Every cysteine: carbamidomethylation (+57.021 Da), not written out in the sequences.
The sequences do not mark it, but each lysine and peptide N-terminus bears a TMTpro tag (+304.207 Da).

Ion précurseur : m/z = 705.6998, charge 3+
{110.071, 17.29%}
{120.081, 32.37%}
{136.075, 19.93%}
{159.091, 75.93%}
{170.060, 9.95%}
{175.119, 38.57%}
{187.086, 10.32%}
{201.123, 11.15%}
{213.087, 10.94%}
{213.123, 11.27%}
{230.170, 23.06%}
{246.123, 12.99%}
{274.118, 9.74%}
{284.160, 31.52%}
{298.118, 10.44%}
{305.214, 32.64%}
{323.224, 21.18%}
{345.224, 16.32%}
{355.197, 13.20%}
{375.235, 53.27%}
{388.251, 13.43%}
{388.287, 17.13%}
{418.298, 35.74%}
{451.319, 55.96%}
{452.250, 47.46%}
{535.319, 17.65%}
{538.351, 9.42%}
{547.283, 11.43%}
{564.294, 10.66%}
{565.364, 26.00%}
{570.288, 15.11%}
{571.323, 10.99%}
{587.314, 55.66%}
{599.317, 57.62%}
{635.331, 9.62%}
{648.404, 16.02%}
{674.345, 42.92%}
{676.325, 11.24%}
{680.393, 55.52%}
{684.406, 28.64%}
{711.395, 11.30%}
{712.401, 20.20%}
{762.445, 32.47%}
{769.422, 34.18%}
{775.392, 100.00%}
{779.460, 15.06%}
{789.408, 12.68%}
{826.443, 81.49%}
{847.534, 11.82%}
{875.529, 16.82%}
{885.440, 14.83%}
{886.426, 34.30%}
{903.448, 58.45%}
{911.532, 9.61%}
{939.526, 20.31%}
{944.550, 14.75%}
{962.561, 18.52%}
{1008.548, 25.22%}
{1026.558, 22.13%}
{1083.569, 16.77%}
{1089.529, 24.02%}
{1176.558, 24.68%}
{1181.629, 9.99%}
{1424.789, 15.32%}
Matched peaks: 175.12 is y1 +R | 375.24 is y3 +SL | 587.31 is y5 +PD | 674.35 is y6 +S | 775.39 is y7 +T | 903.45 is y8 +Q | 1089.53 is y9 +W | 1176.56 is y10 +S | 452.25 is b1 +M[Oxidation] | 599.32 is b2 +F | 712.40 is b3 +I | 769.42 is b4 +G | 826.44 is b5 +G | 939.53 is b6 +L | 1026.56 is b7 +S | 570.29 is y5-17 | 885.44 is y8-18 | 886.43 is y8-17 | 535.32 is b2-64 | 648.40 is b3-64 | 762.45 is b5-64 | 875.53 is b6-64 | 962.56 is b7-64 | 1008.55 is b7-18 | 571.32 is a2 | 684.41 is a3 | 911.53 is a6 | 201.12 is internal LS | 213.09 is internal PD | 246.12 is internal SW-28 | 274.12 is internal SW | 120.08 is immonium F | 159.09 is immonium W | 305.21 is tag ion
Ranked matches: {"M[Oxidation]FIGGLSWQTSPDSLR": "99%"}
Mass error: -0.7 ppm; Share of listed intensity explained: 67%; Cleavages seen: 13 of 15; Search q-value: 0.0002; Stretches of unproven order: P12-D13, S14-L15

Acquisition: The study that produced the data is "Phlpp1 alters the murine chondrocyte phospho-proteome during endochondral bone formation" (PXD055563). Species: Mus musculus. The sample was digested using trypsin. Analysis was carried out on Orbitrap Fusion Lumos.